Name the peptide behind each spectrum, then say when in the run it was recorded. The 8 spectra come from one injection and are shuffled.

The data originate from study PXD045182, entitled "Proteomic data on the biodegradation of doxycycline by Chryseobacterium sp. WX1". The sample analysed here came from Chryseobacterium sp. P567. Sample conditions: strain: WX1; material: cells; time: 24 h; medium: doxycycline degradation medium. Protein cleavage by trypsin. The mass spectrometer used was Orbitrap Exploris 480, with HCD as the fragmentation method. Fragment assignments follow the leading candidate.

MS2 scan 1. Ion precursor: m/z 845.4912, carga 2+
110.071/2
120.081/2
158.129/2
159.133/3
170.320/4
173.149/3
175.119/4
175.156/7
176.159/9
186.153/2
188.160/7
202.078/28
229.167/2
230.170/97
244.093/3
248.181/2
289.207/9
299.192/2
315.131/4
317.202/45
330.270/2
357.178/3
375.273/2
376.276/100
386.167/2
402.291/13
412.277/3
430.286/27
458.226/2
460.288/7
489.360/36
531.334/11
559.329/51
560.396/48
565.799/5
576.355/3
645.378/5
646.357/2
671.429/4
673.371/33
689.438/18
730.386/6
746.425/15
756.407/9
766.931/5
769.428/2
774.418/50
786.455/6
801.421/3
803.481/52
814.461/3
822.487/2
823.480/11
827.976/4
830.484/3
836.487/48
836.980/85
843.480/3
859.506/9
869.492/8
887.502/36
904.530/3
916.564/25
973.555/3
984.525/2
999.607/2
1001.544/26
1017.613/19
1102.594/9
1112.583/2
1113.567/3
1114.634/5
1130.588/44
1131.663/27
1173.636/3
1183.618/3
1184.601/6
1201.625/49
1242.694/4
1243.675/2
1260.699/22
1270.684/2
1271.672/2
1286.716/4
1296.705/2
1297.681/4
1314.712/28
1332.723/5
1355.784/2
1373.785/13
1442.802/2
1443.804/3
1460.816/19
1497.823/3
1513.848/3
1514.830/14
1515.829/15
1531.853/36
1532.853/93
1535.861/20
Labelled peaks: 376.276 -> y1 +K[TMT6plex] | 489.360 -> y2 +I | 560.396 -> y3 +A | 689.438 -> y4 +E | 803.481 -> y5 +N | 916.564 -> y6 +I | 1017.613 -> y7 +T | 1131.663 -> y8 +N | 1260.699 -> y9 +E | 1373.785 -> y10 +L | 317.202 -> b1 +[TMT6plex]-S | 430.286 -> b2 +L | 559.329 -> b3 +E | 673.371 -> b4 +N | 774.418 -> b5 +T | 887.502 -> b6 +I | 1001.544 -> b7 +N | 1130.588 -> b8 +E | 1201.625 -> b9 +A | 1314.712 -> b10 +I | 671.429 -> y4-H2O | 786.455 -> y5-NH3 | 999.607 -> y7-H2O | 1114.634 -> y8-NH3 | 1242.694 -> y9-H2O | 1243.675 -> y9-NH3 | 1355.784 -> y10-H2O | 412.277 -> b2-H2O | 756.407 -> b5-H2O | 869.492 -> b6-H2O | 984.525 -> b7-NH3 | 1112.583 -> b8-H2O | 1113.567 -> b8-NH3 | 1183.618 -> b9-H2O | 1184.601 -> b9-NH3 | 1296.705 -> b10-H2O | 1297.681 -> b10-NH3 | 289.207 -> a1 | 402.291 -> a2 | 531.334 -> a3 | 645.378 -> a4 | 746.425 -> a5 | 859.506 -> a6 | 973.555 -> a7 | 1102.594 -> a8 | 1173.636 -> a9 | 1286.716 -> a10 | 836.487 -> precursor-H2O^2 | 836.980 -> precursor-NH3^2 | 244.093 -> int(EN) | 315.131 -> int(NEA) | 357.178 -> int(LEN) | 458.226 -> int(LENT) | 230.170 -> whole tag
Top hit: [TMT6plex]-SLENTINEAIK[TMT6plex]
Estimated confidence: confident, 99%
Could also be: -
RT: 33.6 min

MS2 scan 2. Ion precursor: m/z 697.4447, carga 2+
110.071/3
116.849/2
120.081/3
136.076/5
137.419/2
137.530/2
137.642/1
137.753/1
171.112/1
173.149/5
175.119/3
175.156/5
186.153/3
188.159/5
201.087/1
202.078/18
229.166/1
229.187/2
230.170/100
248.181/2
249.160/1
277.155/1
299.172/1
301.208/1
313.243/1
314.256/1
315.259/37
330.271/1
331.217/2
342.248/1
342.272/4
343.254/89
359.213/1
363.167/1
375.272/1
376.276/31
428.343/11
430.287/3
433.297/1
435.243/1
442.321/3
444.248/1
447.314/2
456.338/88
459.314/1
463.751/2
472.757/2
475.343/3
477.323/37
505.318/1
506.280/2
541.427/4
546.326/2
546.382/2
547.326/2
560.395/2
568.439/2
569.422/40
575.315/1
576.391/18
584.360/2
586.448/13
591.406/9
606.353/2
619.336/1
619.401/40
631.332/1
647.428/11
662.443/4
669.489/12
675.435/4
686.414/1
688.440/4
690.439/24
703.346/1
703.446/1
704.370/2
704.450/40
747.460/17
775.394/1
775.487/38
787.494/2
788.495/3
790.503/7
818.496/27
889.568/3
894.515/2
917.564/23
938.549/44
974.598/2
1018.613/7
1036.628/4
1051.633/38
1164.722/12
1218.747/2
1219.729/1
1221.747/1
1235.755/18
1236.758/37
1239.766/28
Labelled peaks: 376.276 -> y1 +K[TMT6plex] | 477.323 -> y2 +T | 576.391 -> y3 +V | 647.428 -> y4 +A | 704.450 -> y5 +G | 775.487 -> y6 +A | 938.549 -> y7 +Y | 1051.633 -> y8 +L | 343.254 -> b1 +[TMT6plex]-L | 456.338 -> b2 +L | 619.401 -> b3 +Y | 690.439 -> b4 +A | 747.460 -> b5 +G | 818.496 -> b6 +A | 917.564 -> b7 +V | 1018.613 -> b8 +T | 459.314 -> y2-H2O | 315.259 -> a1 | 428.343 -> a2 | 591.406 -> a3 | 662.443 -> a4 | 790.503 -> a6 | 889.568 -> a7 | 688.440 -> precursor-H2O^2 | 171.112 -> int(AV) | 249.160 -> int(LY-CO) | 277.155 -> int(LY) | 299.172 -> int(AGAV) | 363.167 -> int(YAGA) | 136.076 -> immonium Y | 230.170 -> whole tag
Top hit: [TMT6plex]-LLYAGAVTK[TMT6plex]
Estimated confidence: confident, 99%
Could also be: -
RT: 33.1 min

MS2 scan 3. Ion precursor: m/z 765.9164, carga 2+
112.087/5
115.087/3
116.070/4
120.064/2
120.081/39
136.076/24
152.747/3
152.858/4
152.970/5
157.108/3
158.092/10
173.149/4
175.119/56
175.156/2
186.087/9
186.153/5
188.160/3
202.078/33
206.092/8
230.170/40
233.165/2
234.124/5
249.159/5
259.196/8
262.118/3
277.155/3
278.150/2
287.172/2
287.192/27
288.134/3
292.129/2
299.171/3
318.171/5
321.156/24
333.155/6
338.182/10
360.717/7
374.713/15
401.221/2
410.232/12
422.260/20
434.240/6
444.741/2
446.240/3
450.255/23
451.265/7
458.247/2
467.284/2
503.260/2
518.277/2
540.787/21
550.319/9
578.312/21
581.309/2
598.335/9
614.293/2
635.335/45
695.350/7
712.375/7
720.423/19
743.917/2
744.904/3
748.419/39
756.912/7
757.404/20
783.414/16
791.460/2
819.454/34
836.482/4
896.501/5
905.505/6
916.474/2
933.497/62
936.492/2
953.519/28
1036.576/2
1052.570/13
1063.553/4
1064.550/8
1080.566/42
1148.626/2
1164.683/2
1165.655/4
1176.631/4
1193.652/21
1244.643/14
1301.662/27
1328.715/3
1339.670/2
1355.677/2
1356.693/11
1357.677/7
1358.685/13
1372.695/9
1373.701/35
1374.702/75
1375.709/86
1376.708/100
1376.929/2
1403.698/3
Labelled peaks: 175.119 -> y1 +R | 338.182 -> y2 +Y | 451.265 -> y3 +L | 598.335 -> y4 +F | 712.375 -> y5 +N | 783.414 -> y6 +A | 896.501 -> y7 +I | 953.519 -> y8 +G | 1244.643 -> y10 +YQ | 287.192 -> b1 +[TMT6plex]-G | 450.255 -> b2 +Y | 578.312 -> b3 +Q | 635.335 -> b4 +G | 748.419 -> b5 +I | 819.454 -> b6 +A | 933.497 -> b7 +N | 1080.566 -> b8 +F | 1193.652 -> b9 +L | 157.108 -> y1-H2O | 158.092 -> y1-NH3 | 321.156 -> y2-NH3 | 434.240 -> y3-NH3 | 581.309 -> y4-NH3 | 695.350 -> y5-NH3 | 936.492 -> y8-NH3 | 1064.550 -> y9-NH3 | 916.474 -> b7-NH3 | 1176.631 -> b9-NH3 | 259.196 -> a1 | 422.260 -> a2 | 550.319 -> a3 | 720.423 -> a5 | 791.460 -> a6 | 905.505 -> a7 | 1052.570 -> a8 | 1165.655 -> a9 | 756.912 -> precursor-H2O^2 | 757.404 -> precursor-NH3^2 | 186.087 -> int(QG) | 234.124 -> int(NF-CO) | 249.159 -> int(LY-CO) | 262.118 -> int(NF) | 277.155 -> int(LY) | 292.129 -> int(YQ) | 299.171 -> int(QGI) | 333.155 -> int(ANF) | 446.240 -> int(IANF) | 112.087 -> immonium R-NH3 | 120.081 -> immonium F | 136.076 -> immonium Y | 230.170 -> whole tag
Top hit: [TMT6plex]-GYQGIANFLYR
Estimated confidence: confident, 99%
Could also be: -
RT: 38.0 min

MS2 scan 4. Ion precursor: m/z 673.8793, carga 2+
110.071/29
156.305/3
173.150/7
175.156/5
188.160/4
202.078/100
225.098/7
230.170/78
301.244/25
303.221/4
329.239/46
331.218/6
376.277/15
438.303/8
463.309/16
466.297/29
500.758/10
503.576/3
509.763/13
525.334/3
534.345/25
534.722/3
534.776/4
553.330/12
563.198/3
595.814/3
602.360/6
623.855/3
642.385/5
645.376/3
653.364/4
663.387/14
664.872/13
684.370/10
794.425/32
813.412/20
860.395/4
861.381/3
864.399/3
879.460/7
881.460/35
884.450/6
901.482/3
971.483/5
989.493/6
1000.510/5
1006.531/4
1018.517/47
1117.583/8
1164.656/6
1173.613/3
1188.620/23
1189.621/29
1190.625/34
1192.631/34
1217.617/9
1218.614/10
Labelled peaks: 376.277 -> y1 +K[TMT6plex] | 463.309 -> y2 +S | 534.345 -> y3 +A | 663.387 -> y4 +E | 794.425 -> y5 +M | 881.460 -> y6 +S | 1018.517 -> y7 +H | 509.763 -> y7^2 | 329.239 -> b1 +[TMT6plex]-V | 466.297 -> b2 +H | 553.330 -> b3 +S | 684.370 -> b4 +M | 813.412 -> b5 +E | 884.450 -> b6 +A | 971.483 -> b7 +S | 645.376 -> y4-H2O | 1000.510 -> y7-H2O | 500.758 -> y7-H2O^2 | 301.244 -> a1 | 438.303 -> a2 | 525.334 -> a3 | 664.872 -> precursor-H2O^2 | 225.098 -> int(HS) | 110.071 -> immonium H | 230.170 -> whole tag
Top hit: [TMT6plex]-VHSMEASK[TMT6plex]
Estimated confidence: confident, 99%
Could also be: -
RT: 14.5 min

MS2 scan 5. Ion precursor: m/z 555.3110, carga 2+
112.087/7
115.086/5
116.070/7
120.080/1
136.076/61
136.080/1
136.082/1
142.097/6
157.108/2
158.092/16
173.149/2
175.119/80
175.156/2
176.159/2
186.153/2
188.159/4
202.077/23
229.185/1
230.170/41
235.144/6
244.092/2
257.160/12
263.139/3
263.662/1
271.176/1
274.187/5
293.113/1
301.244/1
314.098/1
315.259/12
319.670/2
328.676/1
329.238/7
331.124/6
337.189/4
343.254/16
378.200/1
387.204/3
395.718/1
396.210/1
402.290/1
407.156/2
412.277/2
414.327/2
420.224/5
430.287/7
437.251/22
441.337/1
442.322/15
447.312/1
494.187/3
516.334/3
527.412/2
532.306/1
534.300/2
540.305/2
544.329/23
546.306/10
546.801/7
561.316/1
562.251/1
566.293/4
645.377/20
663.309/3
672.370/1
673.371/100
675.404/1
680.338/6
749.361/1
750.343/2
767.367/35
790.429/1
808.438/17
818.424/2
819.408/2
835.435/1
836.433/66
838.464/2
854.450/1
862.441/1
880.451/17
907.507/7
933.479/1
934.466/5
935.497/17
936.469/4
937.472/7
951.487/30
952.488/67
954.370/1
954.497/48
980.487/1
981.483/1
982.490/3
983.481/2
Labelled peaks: 175.119 -> y1 +R | 274.187 -> y2 +V | 437.251 -> y3 +Y | 566.293 -> y4 +E | 680.338 -> y5 +N | 767.367 -> y6 +S | 343.254 -> b1 +[TMT6plex]-L | 430.287 -> b2 +S | 544.329 -> b3 +N | 673.371 -> b4 +E | 836.433 -> b5 +Y | 935.497 -> b6 +V | 157.108 -> y1-H2O | 158.092 -> y1-NH3 | 257.160 -> y2-NH3 | 420.224 -> y3-NH3 | 663.309 -> y5-NH3 | 749.361 -> y6-H2O | 750.343 -> y6-NH3 | 412.277 -> b2-H2O | 818.424 -> b5-H2O | 819.408 -> b5-NH3 | 315.259 -> a1 | 402.290 -> a2 | 516.334 -> a3 | 645.377 -> a4 | 808.438 -> a5 | 907.507 -> a6 | 546.306 -> precursor-H2O^2 | 546.801 -> precursor-NH3^2 | 235.144 -> int(YV-CO) | 244.092 -> int(NE) | 263.139 -> int(YV) | 293.113 -> int(EY) | 331.124 -> int(SNE) | 407.156 -> int(NEY) | 494.187 -> int(SNEY) | 112.087 -> immonium R-NH3 | 136.076 -> immonium Y | 230.170 -> whole tag
Top hit: [TMT6plex]-LSNEYVR
Estimated confidence: confident, 99%
Could also be: -
RT: 19.6 min

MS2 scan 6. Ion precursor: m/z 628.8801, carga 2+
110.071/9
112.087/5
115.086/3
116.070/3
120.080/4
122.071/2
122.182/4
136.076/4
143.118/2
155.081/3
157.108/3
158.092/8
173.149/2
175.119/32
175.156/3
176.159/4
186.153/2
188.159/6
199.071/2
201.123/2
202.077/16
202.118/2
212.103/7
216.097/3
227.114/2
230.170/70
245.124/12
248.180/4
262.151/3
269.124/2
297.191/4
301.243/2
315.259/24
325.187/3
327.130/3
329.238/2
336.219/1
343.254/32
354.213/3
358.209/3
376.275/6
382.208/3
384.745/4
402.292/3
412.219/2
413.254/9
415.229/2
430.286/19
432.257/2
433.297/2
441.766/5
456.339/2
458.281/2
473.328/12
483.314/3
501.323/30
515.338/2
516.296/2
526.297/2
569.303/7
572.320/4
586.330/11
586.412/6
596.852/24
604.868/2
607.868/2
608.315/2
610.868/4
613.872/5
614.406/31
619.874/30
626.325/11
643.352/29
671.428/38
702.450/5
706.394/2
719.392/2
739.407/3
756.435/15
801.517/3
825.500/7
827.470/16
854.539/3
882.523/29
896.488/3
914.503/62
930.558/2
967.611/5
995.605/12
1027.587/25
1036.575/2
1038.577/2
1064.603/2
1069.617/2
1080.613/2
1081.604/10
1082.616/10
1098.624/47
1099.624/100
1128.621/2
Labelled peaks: 175.119 -> y1 +R | 262.151 -> y2 +S | 432.257 -> y4 +GL | 586.330 -> y6 +PG | 643.352 -> y7 +G | 756.435 -> y8 +L | 827.470 -> y9 +A | 914.503 -> y10 +S | 343.254 -> b1 +[TMT6plex]-L | 430.286 -> b2 +S | 501.323 -> b3 +A | 614.406 -> b4 +L | 671.428 -> b5 +G | 825.500 -> b7 +PG | 882.523 -> b8 +G | 995.605 -> b9 +L | 157.108 -> y1-H2O | 158.092 -> y1-NH3 | 245.124 -> y2-NH3 | 358.209 -> y3-NH3 | 415.229 -> y4-NH3 | 569.303 -> y6-NH3 | 626.325 -> y7-NH3 | 739.407 -> y8-NH3 | 896.488 -> y10-H2O | 483.314 -> b3-H2O | 315.259 -> a1 | 402.292 -> a2 | 473.328 -> a3 | 586.412 -> a4 | 967.611 -> a9 | 619.874 -> precursor-H2O^2 | 155.081 -> int(GP) | 201.123 -> int(LS) | 212.103 -> int(GPG) | 269.124 -> int(GPGG) | 325.187 -> int(LGPG) | 412.219 -> int(PGGLS) | 112.087 -> immonium R-NH3 | 230.170 -> whole tag
Top hit: [TMT6plex]-LSALGPGGLSR
Estimated confidence: confident, 99%
Could also be: -
RT: 29.6 min

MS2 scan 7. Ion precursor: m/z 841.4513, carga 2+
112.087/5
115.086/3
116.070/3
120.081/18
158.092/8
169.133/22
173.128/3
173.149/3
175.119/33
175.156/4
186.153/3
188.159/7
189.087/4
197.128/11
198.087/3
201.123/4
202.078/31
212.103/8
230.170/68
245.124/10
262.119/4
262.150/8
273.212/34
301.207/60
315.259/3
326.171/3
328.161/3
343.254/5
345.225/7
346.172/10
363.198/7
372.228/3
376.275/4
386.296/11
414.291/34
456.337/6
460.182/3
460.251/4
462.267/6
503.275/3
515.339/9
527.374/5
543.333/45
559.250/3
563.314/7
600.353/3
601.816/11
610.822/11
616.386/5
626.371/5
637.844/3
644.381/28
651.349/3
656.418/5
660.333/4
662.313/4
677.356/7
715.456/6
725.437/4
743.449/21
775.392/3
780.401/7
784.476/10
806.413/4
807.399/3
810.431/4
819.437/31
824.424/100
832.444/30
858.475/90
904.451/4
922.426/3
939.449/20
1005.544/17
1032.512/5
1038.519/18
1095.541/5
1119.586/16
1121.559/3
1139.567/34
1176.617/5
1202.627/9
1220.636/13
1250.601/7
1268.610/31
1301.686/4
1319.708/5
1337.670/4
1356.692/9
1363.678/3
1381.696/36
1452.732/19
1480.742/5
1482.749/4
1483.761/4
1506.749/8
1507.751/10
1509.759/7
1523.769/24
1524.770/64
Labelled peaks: 175.119 -> y1 +R | 262.150 -> y2 +S | 363.198 -> y3 +T | 462.267 -> y4 +V | 563.314 -> y5 +T | 677.356 -> y6 +N | 824.424 -> y7 +F | 939.449 -> y8 +D | 1038.519 -> y9 +V | 1139.567 -> y10 +T | 1268.610 -> y11 +E | 1381.696 -> y12 +L | 301.207 -> b1 +[TMT6plex]-A | 414.291 -> b2 +L | 543.333 -> b3 +E | 644.381 -> b4 +T | 743.449 -> b5 +V | 858.475 -> b6 +D | 1005.544 -> b7 +F | 1119.586 -> b8 +N | 1220.636 -> b9 +T | 1319.708 -> b10 +V | 158.092 -> y1-NH3 | 245.124 -> y2-NH3 | 346.172 -> y3-NH3 | 660.333 -> y6-NH3 | 806.413 -> y7-H2O | 807.399 -> y7-NH3 | 922.426 -> y8-NH3 | 1121.559 -> y10-H2O | 1250.601 -> y11-H2O | 1363.678 -> y12-H2O | 626.371 -> b4-H2O | 725.437 -> b5-H2O | 1202.627 -> b9-H2O | 1301.686 -> b10-H2O | 273.212 -> a1 | 386.296 -> a2 | 515.339 -> a3 | 616.386 -> a4 | 715.456 -> a5 | 832.444 -> precursor-H2O^2 | 173.128 -> int(TV-CO) | 189.087 -> int(TS) | 201.123 -> int(TV) | 262.119 -> int(FN) | 112.087 -> immonium R-NH3 | 120.081 -> immonium F | 230.170 -> whole tag
Top hit: [TMT6plex]-ALETVDFNTVTSR
Estimated confidence: confident, 99%
Could also be: -
RT: 31.9 min

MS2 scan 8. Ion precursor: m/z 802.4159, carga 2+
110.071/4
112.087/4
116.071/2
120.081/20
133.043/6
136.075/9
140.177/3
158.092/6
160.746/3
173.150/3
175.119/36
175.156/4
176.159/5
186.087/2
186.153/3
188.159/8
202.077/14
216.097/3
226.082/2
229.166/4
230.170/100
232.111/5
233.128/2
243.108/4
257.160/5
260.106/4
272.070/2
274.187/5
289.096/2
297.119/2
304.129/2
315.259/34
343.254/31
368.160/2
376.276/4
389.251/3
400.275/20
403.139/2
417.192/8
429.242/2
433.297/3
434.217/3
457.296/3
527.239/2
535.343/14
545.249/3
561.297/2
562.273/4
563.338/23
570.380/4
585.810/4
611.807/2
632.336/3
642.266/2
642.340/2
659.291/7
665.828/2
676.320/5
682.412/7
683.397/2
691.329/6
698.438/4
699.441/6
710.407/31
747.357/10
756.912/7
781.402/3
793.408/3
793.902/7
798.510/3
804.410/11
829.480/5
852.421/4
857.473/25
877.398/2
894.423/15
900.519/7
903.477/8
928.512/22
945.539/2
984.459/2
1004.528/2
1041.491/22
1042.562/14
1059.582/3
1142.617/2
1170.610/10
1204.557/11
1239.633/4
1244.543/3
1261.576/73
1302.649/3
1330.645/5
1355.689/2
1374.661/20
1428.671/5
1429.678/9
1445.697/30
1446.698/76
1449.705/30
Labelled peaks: 175.119 -> y1 +R | 274.187 -> y2 +V | 434.217 -> y3 +C[Carbamidomethyl] | 562.273 -> y4 +Q | 676.320 -> y5 +N | 747.357 -> y6 +A | 894.423 -> y7 +F | 1041.491 -> y8 +F | 1204.557 -> y9 +Y | 1261.576 -> y10 +G | 343.254 -> b1 +[TMT6plex]-I | 400.275 -> b2 +G | 563.338 -> b3 +Y | 710.407 -> b4 +F | 857.473 -> b5 +F | 928.512 -> b6 +A | 1042.562 -> b7 +N | 1170.610 -> b8 +Q | 1330.645 -> b9 +C[Carbamidomethyl] | 158.092 -> y1-NH3 | 257.160 -> y2-NH3 | 417.192 -> y3-NH3 | 545.249 -> y4-NH3 | 659.291 -> y5-NH3 | 877.398 -> y7-NH3 | 1244.543 -> y10-NH3 | 315.259 -> a1 | 535.343 -> a3 | 682.412 -> a4 | 829.480 -> a5 | 900.519 -> a6 | 1142.617 -> a8 | 1302.649 -> a9 | 793.408 -> precursor-H2O^2 | 793.902 -> precursor-NH3^2 | 186.087 -> int(AN) | 232.111 -> int(C[Carbamidomethyl]V-CO) | 243.108 -> int(NQ) | 260.106 -> int(C[Carbamidomethyl]V) | 289.096 -> int(QC[Carbamidomethyl]) | 368.160 -> int(GYF) | 403.139 -> int(NQC[Carbamidomethyl]) | 112.087 -> immonium R-NH3 | 120.081 -> immonium F | 133.043 -> immonium C(cam) | 136.075 -> immonium Y | 230.170 -> whole tag
Top hit: [TMT6plex]-IGYFFANQC[Carbamidomethyl]VR
Estimated confidence: confident, 99%
Could also be: -
RT: 37.5 min